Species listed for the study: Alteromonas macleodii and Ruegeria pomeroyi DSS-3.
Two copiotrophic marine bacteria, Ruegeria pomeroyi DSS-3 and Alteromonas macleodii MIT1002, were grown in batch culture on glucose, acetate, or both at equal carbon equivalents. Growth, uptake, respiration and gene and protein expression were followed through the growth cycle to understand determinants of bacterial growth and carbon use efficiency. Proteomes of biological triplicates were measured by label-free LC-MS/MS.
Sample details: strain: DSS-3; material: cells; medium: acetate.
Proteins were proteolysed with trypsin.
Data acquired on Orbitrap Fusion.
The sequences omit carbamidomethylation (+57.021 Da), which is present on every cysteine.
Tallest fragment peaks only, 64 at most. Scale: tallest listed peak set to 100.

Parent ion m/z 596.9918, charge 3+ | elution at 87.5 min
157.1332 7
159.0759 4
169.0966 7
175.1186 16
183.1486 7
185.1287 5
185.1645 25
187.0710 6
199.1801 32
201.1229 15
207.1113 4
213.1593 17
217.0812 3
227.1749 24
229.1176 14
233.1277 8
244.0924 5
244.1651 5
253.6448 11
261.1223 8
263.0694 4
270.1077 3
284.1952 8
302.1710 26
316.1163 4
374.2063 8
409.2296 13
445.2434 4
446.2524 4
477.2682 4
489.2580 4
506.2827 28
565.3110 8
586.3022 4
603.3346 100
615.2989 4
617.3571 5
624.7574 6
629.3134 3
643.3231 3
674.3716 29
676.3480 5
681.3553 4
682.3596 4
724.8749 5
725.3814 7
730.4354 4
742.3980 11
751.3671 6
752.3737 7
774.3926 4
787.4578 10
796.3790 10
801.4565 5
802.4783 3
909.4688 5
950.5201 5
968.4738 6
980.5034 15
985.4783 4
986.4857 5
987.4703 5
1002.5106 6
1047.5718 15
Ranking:
- LLVETDAPYLAPPPHR (confidence 0.50)
- ILVETDAPYLAPPPHR (confidence 0.50)
Fragment ions (top candidate):
157.13	LA-28 internal
159.08	DA-28 internal
169.10	AP internal
175.12	y1
185.13	LA internal
185.16	LV-28 internal
187.07	DA internal
199.18	a2
201.12	VE-28 internal
213.16	LV internal
217.08	TD internal
227.17	b2
229.12	VE internal
233.13	PY-28 internal
253.64	y4^2
261.12	PY internal
302.17	y5^2
374.21	PYL internal
409.23	y3
445.24	APYL internal
489.26	y4-17
506.28	y4
586.30	y5-17
603.33	y5
674.37	y6
742.40	b7
787.46	y7
950.52	y8
1002.51	b9
1047.57	y9